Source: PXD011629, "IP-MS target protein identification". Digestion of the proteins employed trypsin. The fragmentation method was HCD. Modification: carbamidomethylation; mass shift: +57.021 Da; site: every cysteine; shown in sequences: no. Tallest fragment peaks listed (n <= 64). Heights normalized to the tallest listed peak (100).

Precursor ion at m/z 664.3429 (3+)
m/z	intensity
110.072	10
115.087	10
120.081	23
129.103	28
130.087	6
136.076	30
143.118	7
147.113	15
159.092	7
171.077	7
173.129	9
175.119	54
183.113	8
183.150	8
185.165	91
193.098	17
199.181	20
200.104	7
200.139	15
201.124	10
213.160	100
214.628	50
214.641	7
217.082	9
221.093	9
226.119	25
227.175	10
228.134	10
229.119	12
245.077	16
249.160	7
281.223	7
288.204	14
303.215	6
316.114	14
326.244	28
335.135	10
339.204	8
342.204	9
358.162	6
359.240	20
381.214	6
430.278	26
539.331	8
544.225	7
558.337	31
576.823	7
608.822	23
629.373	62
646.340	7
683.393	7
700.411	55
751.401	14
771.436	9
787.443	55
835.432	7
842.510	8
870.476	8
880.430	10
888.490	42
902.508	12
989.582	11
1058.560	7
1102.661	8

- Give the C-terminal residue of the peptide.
  R, that is, arginine.

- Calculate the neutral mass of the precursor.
  Taking the proton mass 1.00728 off the m/z and then multiplying by 3 gives 1990.007 Da.

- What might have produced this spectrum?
  IVILDEADSM[Oxidation]TSAAQAALR
Posterior probability: 99%
Other candidates: n/a

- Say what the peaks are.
  - y1+, 175.119
- a2+, 185.165
- IL-CO internal, 199.181
- AQ internal, 200.104
- LD-CO internal, 201.124
- b2+, 213.160
- DE-CO internal, 217.082
- IL internal, 227.175
- LD internal, 229.119
- DE internal, 245.077
- y2+, 288.204
- DEA internal, 316.114
- b3+, 326.244
- ILD internal, 342.204
- LDE internal, 358.162
- y3+, 359.240
- y4+, 430.278
- y5+, 558.337
- y6+, 629.373
- b6+, 683.393
- y7+, 700.411
- y8+, 787.443
- y9-H2O+, 870.476
- y9+, 888.490
- y11-CH4SO+, 1058.560